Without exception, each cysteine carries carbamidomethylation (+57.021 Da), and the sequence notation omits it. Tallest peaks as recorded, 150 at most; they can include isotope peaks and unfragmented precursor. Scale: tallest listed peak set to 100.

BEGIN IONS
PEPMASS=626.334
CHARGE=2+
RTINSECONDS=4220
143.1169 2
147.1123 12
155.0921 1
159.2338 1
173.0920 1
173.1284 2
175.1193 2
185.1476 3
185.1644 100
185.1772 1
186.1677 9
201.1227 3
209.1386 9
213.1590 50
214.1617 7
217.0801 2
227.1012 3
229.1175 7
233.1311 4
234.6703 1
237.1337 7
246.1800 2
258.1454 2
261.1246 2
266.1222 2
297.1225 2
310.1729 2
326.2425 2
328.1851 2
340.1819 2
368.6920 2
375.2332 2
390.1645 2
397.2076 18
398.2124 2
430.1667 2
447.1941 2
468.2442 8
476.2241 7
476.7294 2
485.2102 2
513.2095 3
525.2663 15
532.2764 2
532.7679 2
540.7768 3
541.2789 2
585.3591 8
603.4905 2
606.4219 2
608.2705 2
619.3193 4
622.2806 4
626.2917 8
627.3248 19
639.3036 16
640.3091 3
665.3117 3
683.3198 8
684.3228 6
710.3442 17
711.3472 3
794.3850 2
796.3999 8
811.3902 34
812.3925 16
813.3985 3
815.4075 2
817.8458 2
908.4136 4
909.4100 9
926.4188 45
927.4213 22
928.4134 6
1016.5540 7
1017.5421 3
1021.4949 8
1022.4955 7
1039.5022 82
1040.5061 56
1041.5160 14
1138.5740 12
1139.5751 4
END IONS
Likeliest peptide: IVLDTANGASYK
Estimated probability: 99%
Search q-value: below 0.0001 | Organism: Bdellovibrio bacteriovorus | Measured neutral mass: 1250.653 Da | Order not fixed by the main ion series: none
Identified fragments: 147.1123 -> y1 | 310.1729 -> y2 | 397.2076 -> y3 | 468.2442 -> y4 | 525.2663 -> y5 | 639.3036 -> y6 | 710.3442 -> y7 | 811.3902 -> y8 | 926.4188 -> y9 | 1039.5022 -> y10 | 1138.5740 -> y11 | 213.1590 -> b2 | 326.2425 -> b3 | 622.2806 -> y6-NH3 | 908.4136 -> y9-H2O | 1021.4949 -> y10-H2O | 185.1644 -> a2 | 173.0920 -> internal TA | 201.1227 -> internal LD-CO | 217.0801 -> internal DT | 229.1175 -> internal LD | 328.1851 -> internal VLD | 186.1677 -> a2 13C | 214.1617 -> b2 13C | 398.2124 -> y3 13C | 640.3091 -> y6 13C | 711.3472 -> y7 13C | 812.3925 -> y8 13C | 813.3985 -> y8 13C2 | 927.4213 -> y9 13C | 1022.4955 -> y10-H2O 13C | 1040.5061 -> y10 13C | 1041.5160 -> y10 13C2 | 1139.5751 -> y11 13C

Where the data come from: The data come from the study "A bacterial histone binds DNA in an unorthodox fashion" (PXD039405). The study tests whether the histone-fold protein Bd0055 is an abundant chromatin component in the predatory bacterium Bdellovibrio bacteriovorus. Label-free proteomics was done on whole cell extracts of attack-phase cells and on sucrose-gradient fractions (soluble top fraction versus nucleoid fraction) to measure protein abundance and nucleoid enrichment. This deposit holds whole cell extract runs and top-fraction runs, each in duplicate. Digested with trypsin. For these spectra the fragmentation method was HCD.